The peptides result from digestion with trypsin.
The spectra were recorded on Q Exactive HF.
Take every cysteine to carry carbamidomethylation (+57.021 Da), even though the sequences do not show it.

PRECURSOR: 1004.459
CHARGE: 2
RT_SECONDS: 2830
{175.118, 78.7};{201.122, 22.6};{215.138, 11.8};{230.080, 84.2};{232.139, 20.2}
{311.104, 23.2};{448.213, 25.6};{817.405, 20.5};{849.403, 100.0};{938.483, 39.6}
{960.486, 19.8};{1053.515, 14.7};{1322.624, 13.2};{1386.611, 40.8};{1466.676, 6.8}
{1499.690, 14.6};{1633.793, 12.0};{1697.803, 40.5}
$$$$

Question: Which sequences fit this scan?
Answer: YM[Oxidation]PTLGEM[Oxidation]DTYLISEGR
ID confidence: 99%

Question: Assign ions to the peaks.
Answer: 849.40: y15^2, 175.12: y1, 1386.61: y12, 1697.80: y15, 938.48: y8, 448.21: y4, 311.10: b2, 201.12: internal-IS, 817.41: y15-CH4SO^2, 232.14: y2, 1053.52: y9, 1499.69: y13, 1633.79: y15-CH4SO, 215.14: internal-TL

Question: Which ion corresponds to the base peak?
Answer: Peak at m/z 849.403, assigned y15^2: the last 15 residues (PTLGEMDTYLISEGR), charge 2+.